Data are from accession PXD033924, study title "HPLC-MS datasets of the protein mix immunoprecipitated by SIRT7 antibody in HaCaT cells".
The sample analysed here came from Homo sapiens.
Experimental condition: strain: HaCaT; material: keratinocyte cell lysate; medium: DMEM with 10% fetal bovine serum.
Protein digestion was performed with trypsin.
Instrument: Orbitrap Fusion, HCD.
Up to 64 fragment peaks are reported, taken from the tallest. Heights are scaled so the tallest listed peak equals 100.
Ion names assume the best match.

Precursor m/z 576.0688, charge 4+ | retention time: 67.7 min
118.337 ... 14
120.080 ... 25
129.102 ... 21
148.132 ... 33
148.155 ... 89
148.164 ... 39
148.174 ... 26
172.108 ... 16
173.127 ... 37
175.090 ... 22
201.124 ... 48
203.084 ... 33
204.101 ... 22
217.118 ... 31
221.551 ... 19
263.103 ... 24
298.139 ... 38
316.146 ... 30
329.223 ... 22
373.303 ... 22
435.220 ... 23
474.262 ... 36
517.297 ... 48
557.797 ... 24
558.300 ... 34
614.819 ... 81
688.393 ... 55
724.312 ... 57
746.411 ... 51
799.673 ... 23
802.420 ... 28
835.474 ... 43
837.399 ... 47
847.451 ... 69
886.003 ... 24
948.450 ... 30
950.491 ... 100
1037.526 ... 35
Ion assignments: 517.297 y5; 847.451 y8; 129.102 b2++; 557.797 b9++; 614.819 b10++
Candidate sequences:
#1 KKEQMIDLQNLLTTQSPSVK [90%]
Modified residues: none | Chemical formula: C99H173N27O33S | Theoretical neutral mass: 2300.2410 Da | Precursor mass error: +2.2 ppm | Matched intensity: 17% | Bonds covered: 5 of 19 | Protein match: U3 small nucleolar RNA-associated protein 14 homolog A (UTP14A, Q9BVJ6) | Taxon: Homo sapiens | Observed mass: 2300.246 Da | Residues the ladder does not order: E3-Q9, T13-Q15, S16-K20